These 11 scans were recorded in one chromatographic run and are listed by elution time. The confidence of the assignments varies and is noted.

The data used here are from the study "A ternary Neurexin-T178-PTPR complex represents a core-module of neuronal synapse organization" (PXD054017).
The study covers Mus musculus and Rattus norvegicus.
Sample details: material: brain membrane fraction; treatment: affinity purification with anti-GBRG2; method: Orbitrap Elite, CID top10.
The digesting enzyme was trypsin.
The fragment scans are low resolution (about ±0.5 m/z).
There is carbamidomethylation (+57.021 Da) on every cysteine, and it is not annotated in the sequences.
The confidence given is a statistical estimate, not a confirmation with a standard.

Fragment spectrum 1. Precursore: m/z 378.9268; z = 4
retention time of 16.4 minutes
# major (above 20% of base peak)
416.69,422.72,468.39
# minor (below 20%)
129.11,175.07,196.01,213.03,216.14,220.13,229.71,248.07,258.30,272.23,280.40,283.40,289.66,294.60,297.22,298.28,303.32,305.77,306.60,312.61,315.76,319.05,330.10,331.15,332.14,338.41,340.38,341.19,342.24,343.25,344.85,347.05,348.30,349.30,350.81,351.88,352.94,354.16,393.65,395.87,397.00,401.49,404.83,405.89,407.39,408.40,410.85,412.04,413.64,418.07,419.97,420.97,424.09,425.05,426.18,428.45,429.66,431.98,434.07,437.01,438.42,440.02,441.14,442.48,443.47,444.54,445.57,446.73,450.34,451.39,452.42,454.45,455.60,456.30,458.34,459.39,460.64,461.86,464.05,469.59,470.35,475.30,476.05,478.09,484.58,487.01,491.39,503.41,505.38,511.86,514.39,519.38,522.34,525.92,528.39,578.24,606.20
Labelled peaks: 229.71 y(4)^2 | 248.07 b(2) | 312.61 y(9)^3 | 410.85 y(8)-H2O^2 | 422.72 y(12)^3 | 458.34 y(4) | 459.39 y(4)+i | 468.39 y(9)^2 | 476.05 y(13)^3 | 525.92 y(10)^2
Best hit: SCSKDPS[+27.9949]GAHPSVR
Probability correct: 45%
Alternative assignments: SCS[+27.9949]KDPSGAHPSVR (prob. 25%); [+27.9949]-SCSKDPSGAHPSVR (prob. 15%)
The peaks do not settle the modification site.

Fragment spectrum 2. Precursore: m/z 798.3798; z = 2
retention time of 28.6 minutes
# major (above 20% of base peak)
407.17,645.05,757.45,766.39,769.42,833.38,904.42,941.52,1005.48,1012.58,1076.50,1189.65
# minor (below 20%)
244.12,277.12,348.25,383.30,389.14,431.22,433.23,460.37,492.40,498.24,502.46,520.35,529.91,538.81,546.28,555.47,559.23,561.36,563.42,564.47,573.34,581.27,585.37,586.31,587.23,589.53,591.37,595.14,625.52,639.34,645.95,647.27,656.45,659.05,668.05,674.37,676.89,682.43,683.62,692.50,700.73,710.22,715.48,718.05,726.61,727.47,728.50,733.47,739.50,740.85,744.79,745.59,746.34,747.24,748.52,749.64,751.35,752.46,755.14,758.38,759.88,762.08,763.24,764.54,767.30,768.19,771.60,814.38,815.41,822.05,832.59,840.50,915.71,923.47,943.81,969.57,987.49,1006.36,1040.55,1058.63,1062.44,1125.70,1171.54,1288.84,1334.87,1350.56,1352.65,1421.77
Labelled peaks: 244.12 b(2) | 383.30 y(3) | 389.14 b(3)-H2O | 407.17 b(3) | 498.24 y(4) | 520.35 b(4) | 538.81 y(10)^2 | 563.42 a(5) | 573.34 b(5)-H2O | 591.37 b(5) | 674.37 b(6)-H2O | 676.89 y(12)^2 | 692.50 b(6) | 740.85 y(13)^2 | 746.34 y(6) | 747.24 y(6)+i | 815.41 y(7)-H2O | 833.38 y(7) | 904.42 y(8) | 923.47 a(9) | 987.49 y(9)-H2O | 1005.48 y(9) | 1006.36 y(9)+i | 1076.50 y(10) | 1171.54 y(11)-H2O | 1189.65 y(11) | 1350.56 b(12) | 1352.65 y(12) | 1421.77 b(13)
Best hit: S[+27.9949]KYLATASTM[+15.9949]DHAR
Probability correct: 35%
Alternative assignments: [+27.9949]-SKYLATASTM[+15.9949]DHAR (prob. 35%); SK[+27.9949]YLATASTM[+15.9949]DHAR (prob. 20%)
The peaks do not settle the modification site.

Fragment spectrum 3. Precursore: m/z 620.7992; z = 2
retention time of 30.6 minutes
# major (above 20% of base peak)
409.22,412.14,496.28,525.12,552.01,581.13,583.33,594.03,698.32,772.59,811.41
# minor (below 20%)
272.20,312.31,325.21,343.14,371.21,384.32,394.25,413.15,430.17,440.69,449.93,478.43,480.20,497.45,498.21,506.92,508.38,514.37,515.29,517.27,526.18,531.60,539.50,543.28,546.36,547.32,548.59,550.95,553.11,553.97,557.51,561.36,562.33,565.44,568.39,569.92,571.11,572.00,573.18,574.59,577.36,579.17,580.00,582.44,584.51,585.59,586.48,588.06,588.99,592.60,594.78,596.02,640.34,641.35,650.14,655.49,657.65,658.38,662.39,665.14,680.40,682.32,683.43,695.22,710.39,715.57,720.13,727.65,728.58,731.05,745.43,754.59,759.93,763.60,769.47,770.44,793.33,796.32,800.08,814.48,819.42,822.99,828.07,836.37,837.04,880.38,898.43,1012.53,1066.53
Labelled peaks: 312.31 y(2) | 325.21 b(3)-H2O | 343.14 b(3) | 409.22 y(3) | 412.14 b(4)-H2O | 430.17 b(4) | 496.28 y(4) | 497.45 y(4)+i | 506.92 y(9)^2 | 543.28 b(5) | 557.51 y(10)^2 | 583.33 y(5) | 584.51 y(5)+i | 640.34 b(6)-H2O | 658.38 b(6) | 680.40 y(6)-H2O | 698.32 y(6) | 745.43 b(7) | 811.41 y(7) | 898.43 y(8) | 1012.53 y(9) | 1066.53 b(10)
Best hit: [+27.9949]-VTNSLDSSPHR
Probability correct: 85%
Elemental formula: C50H81N17O20 | Source protein: Ryanodine receptor 2 (Ryr2, E9Q401) | Protein positions: 4542-4552

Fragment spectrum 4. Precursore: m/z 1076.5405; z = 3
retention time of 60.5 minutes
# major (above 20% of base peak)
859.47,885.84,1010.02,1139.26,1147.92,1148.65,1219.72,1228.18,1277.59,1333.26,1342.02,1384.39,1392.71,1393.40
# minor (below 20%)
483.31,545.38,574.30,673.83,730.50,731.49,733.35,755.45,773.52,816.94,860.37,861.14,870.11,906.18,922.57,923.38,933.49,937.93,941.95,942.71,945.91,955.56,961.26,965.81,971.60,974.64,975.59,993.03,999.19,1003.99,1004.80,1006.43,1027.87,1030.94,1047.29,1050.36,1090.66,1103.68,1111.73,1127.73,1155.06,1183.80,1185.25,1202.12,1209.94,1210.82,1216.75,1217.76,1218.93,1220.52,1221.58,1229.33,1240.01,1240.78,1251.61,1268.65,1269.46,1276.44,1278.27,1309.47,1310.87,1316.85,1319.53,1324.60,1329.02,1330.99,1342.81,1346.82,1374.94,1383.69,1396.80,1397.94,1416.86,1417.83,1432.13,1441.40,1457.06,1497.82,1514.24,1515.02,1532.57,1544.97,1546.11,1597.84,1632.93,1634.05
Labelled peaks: 545.38 b(5) | 730.50 y(6) | 755.45 b(7)-H2O | 773.52 b(7) or y(13)^2 | 816.94 y(14)^2 | 859.47 y(7) | 860.37 y(7)+i | 885.84 y(15)^2 | 933.49 b(8) | 971.60 y(24)^3 | 974.64 y(8) | 975.59 y(8)+i | 999.19 b(25)^3 | 1006.43 b(17)^2 or y(17)^2 | 1090.66 y(18)-H2O^2 | 1103.68 y(9) | 1127.73 b(19)^2 | 1147.92 y(19)^2 | 1185.25 b(20)^2 | 1216.75 y(10) | 1217.76 y(10)+i | 1228.18 y(20)^2 | 1277.59 y(21)^2 | 1333.26 y(22)-H2O^2 | 1342.02 y(22)^2 | 1392.71 y(23)^2 | 1416.86 y(12) | 1417.83 y(12)+i | 1441.40 b(24)^2 | 1457.06 y(24)^2 | 1497.82 b(25)^2 | 1514.24 y(25)^2 | 1632.93 y(14) | 1634.05 y(14)+i
Best hit: SIDKTEVCPWEIHSQ[+0.9840]SLLEDENRLISK
Probability correct: 70%
Alternative assignments: SIDKTEVCPWEIHSQSLLEDEN[+0.9840]RLISK (prob. 5%)
The peaks do not settle the modification site.

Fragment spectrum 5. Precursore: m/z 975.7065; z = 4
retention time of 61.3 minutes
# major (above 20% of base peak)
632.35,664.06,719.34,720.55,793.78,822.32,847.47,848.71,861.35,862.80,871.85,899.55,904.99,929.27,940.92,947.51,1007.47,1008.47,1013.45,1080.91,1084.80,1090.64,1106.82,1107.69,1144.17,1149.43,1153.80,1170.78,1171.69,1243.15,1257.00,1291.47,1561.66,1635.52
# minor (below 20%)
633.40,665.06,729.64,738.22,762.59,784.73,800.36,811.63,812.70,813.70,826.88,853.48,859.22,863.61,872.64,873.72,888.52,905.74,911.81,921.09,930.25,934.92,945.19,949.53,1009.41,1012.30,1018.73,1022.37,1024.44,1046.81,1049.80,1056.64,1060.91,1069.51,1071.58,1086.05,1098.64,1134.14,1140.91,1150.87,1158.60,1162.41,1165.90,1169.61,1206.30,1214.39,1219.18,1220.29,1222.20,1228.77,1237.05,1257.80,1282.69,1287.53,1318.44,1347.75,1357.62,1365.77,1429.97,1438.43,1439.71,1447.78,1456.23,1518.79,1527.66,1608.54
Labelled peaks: 632.35 y(5) | 633.40 y(5)+i | 719.34 y(6) | 729.64 b(13)^2 | 793.78 b(14)^2 | 822.32 b(15)^2 | 847.47 y(7) | 871.85 b(16)^2 | 929.27 b(17)^2 | 1007.47 y(8) | 1008.47 y(8)+i | 1106.82 b(21)^2 | 1170.78 b(22)^2 | 1222.20 y(22)^2 | 1257.00 b(24)^2 | 1365.77 b(26)^2
Best hit: EQPRPHVSVNSLLQGVDANGLQN[+0.9840]GSMYCQSPECAR
Probability correct: 40%
Alternative assignments: EQPRPHVSVNSLLQGVDANGLQNGSMYCQSPECAR via the M+1 peak (prob. 35%); EQPRPHVSVNSLLQGVDAN[+0.9840]GLQNGSMYCQSPECAR (prob. 10%)
Source protein: Aspartate beta-hydroxylase domain-containing protein 2 (Asphd2, Q80VP9) | Protein positions: 55-89

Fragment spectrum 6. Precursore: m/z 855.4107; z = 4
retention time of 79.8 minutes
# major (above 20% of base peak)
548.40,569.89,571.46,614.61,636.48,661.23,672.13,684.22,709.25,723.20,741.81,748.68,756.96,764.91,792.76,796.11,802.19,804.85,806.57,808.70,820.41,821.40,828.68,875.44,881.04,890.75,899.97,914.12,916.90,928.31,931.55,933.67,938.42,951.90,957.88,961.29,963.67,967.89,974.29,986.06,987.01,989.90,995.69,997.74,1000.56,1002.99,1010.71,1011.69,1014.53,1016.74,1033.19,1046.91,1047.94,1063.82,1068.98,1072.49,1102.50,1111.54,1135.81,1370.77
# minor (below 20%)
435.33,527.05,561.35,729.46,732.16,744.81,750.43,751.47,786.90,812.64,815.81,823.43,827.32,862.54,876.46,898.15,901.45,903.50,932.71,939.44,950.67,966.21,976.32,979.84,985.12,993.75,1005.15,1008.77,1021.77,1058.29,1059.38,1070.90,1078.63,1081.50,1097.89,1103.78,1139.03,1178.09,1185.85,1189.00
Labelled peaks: 435.33 y(3) | 548.40 y(4) | 661.23 y(5) | 1072.49 b(10) | 1111.54 b(21)^2
Best hit: [+27.9949]-LADQCTGLQGFLVFHSFGGGTGSGFTSLLMER
Probability correct: 30%
Alternative assignments: LADQCTGLQGFLVFHSFGGGTGSGFT[+27.9949]SLLMER (prob. 20%); LADQCTGLQGFLVFHSFGGGTGSGFTS[+27.9949]LLMER (prob. 10%); LADQCTGLQGFLVFHSFGGGT[+27.9949]GSGFTSLLMER (prob. 10%)
The peaks do not settle the modification site.

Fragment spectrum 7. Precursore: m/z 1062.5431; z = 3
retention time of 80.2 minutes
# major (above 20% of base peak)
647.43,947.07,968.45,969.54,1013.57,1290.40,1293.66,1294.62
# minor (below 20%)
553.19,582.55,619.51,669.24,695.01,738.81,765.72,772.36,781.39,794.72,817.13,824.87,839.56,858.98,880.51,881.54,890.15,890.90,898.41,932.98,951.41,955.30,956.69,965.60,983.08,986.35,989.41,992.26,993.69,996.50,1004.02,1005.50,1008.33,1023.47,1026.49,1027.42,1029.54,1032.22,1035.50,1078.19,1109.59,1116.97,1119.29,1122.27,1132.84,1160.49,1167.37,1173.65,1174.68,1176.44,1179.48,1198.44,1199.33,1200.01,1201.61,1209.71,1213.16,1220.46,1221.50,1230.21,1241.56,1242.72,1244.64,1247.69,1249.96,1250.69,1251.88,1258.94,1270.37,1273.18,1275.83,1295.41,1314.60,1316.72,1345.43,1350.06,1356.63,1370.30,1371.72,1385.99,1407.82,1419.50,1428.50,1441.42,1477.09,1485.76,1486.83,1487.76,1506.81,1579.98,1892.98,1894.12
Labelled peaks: 647.43 y(11)^2 | 669.24 y(5) | 817.13 b(14)^2 | 881.54 b(15)-H2O^2 | 890.90 b(15)^2 | 947.07 b(16)^2 | 951.41 y(8)-NH3 | 968.45 y(8) | 969.54 y(8)+i | 1013.57 y(17)^2 | 1109.59 b(19)^2 | 1160.49 b(10) | 1179.48 y(10)-NH3 | 1198.44 y(20)^2 | 1241.56 y(21)^2 | 1290.40 y(22)^2 | 1293.66 y(11) | 1294.62 y(11)+i | 1441.42 y(25)^2 | 1485.76 b(13) | 1486.83 b(13)+i | 1892.98 b(16) | 1894.12 b(16)+i
Best hit: [+27.9949]-YLSSQPSIQKPEVFFLPDLPTTPYFSR
Probability correct: 15%
Alternative assignments: YLS[+27.9949]SQPSIQKPEVFFLPDLPTTPYFSR (prob. 10%); YLSS[+27.9949]QPSIQKPEVFFLPDLPTTPYFSR (prob. 10%)
The peaks do not settle the modification site.

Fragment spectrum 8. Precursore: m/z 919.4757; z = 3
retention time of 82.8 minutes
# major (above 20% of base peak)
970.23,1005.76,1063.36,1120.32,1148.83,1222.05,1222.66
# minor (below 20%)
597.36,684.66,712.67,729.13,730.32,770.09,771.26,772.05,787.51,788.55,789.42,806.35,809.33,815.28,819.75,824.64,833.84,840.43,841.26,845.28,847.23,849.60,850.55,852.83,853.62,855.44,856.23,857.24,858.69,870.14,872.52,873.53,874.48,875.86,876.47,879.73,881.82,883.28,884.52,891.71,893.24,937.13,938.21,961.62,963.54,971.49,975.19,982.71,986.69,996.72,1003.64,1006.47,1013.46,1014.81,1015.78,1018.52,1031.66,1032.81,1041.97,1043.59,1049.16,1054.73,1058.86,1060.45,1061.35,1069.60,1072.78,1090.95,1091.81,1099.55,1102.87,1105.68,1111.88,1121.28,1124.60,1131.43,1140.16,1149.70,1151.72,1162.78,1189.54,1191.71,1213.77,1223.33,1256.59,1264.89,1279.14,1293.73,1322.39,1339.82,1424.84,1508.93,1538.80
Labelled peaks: 770.09 y(13)^2 | 788.55 y(7) | 789.42 y(7)+i | 815.28 y(22)^3 | 819.75 y(14)^2 | 875.86 y(15)^2 or y(24)-H2O^3 | 970.23 y(17)^2 | 1005.76 y(18)^2 | 1014.81 y(9) | 1015.78 y(9)+i | 1063.36 y(19)^2 | 1120.32 y(20)^2 | 1148.83 y(21)^2 | 1151.72 y(10) | 1222.05 y(22)^2 | 1264.89 y(11) | 1279.14 y(23)^2 | 1424.84 y(12) | 1538.80 y(13)
Best hit: ISLFGNDATSIVNCLHILGQT[+27.9949]LDAR
Probability correct: 80%

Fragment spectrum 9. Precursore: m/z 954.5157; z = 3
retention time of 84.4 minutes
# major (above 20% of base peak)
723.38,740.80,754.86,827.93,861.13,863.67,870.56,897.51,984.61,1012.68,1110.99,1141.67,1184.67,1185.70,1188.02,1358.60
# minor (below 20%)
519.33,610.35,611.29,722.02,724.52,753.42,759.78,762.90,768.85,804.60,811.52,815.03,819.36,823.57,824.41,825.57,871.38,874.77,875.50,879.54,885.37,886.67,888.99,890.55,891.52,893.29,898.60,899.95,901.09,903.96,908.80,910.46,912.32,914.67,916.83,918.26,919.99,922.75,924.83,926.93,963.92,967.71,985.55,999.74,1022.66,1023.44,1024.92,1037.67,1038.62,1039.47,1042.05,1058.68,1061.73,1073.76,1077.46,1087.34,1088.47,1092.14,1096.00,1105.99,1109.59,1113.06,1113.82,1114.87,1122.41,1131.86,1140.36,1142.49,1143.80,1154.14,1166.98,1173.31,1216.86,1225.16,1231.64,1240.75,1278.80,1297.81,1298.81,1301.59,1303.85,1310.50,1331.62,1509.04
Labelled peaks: 753.42 b(8)-H2O | 811.52 b(15)^2 | 861.13 b(16)^2 | 875.50 y(15)^2 | 897.51 y(8) | 898.60 y(8)+i | 1012.68 y(9) | 1096.00 b(20)^2 | 1131.86 b(21)^2 | 1141.67 y(10) | 1142.49 y(10)+i | 1188.02 y(21)^2 or b(22)^2 | 1231.64 b(12)-H2O or y(22)^2 | 1240.75 y(11) | 1310.50 y(24)^2 | 1358.60 b(25)^2 | 1509.04 b(14)
Best hit: LEASSGILEVLHCVLVES[+27.9949]PEALNIIK
Probability correct: 50%
Alternative assignments: LEAS[+27.9949]SGILEVLHCVLVESPEALNIIK (prob. 15%); LEASS[+27.9949]GILEVLHCVLVESPEALNIIK (prob. 10%); [+27.9949]-LEASSGILEVLHCVLVESPEALNIIK (prob. 5%)
The peaks do not settle the modification site.

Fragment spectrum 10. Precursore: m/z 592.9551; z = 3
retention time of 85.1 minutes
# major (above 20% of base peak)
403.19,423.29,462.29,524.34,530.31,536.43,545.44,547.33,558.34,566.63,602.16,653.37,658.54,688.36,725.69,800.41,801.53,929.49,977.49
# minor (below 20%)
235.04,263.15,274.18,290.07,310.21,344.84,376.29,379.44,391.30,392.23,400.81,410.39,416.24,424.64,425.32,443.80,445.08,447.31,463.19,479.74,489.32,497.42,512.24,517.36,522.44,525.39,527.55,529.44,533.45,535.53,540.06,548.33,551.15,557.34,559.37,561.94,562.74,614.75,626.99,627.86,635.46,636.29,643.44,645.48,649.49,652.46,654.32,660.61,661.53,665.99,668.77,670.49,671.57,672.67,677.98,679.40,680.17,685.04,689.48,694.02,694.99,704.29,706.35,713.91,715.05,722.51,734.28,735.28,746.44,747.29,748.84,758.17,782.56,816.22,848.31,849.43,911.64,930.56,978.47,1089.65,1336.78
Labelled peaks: 235.04 a(2) | 263.15 b(2) | 310.21 y(2) | 391.30 b(3) | 400.81 y(6)^2 | 423.29 y(3) | 424.64 b(7)^2 | 462.29 b(4) | 463.19 b(4)+i | 489.32 b(8)^2 | 524.34 y(4) | 525.39 y(4)+i | 536.43 y(8)-H2O^2 | 545.44 y(8)^2 | 547.33 a(5) | 557.34 b(5)-H2O | 558.34 b(5)-NH3 | 559.37 b(5)-NH3+i | 602.16 y(9)^2 | 635.46 y(5)-H2O | 653.37 y(5) | 654.32 y(5)+i | 658.54 y(10)^2 | 677.98 b(11)^2 | 688.36 b(6) | 689.48 b(6)+i | 694.02 y(11)^2 | 725.69 b(12)-H2O^2 | 734.28 b(12)^2 | 758.17 y(12)^2 | 800.41 y(6) | 801.53 y(6)+i | 816.22 b(13)^2 | 848.31 b(7) | 849.43 b(7)+i | 929.49 y(7) | 930.56 y(7)+i | 977.49 b(8) | 978.47 b(8)+i | 1089.65 y(8)
Best hit: N[+0.9840]FQAILCEFETLYK
Probability correct: 80%
Alternative assignments: NFQ[+0.9840]AILCEFETLYK (prob. 15%)
The peaks do not settle the modification site.
Source protein: Aspartate beta-hydroxylase domain-containing protein 2 (Asphd2, Q80VP9) | Protein positions: 168-181

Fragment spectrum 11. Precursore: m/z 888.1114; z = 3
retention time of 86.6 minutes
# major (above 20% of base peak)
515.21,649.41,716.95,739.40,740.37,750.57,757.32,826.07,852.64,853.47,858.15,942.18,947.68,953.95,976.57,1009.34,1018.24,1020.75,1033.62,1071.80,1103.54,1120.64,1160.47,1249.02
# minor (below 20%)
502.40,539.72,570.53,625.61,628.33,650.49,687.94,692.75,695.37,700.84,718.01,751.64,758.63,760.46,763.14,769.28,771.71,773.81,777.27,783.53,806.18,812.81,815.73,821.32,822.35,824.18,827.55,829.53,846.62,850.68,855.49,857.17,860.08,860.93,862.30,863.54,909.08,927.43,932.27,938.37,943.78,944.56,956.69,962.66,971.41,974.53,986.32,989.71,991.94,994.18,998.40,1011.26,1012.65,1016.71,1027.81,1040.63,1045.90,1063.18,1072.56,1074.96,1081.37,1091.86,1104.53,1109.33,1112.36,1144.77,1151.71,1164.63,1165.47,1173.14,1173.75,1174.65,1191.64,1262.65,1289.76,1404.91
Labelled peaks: 502.40 y(5) | 515.21 b(5) | 628.33 b(6) | 649.41 y(6) | 650.49 y(6)+i | 700.84 b(13)^2 | 750.57 y(7) | 751.64 y(7)+i | 757.32 b(7) | 863.54 y(8) | 927.43 b(9) | 953.95 y(19)^2 | 976.57 y(9) | 1018.24 y(20)^2 | 1033.62 y(10) | 1103.54 y(22)^2 | 1120.64 y(11) | 1173.14 b(23)^2 | 1191.64 y(12) | 1262.65 y(13)
Best hit: [+27.9949]-NNSNGLEIGCVVDAASGLLTFIANGK
Probability correct: 85%
Elemental formula: C113H184N32O40S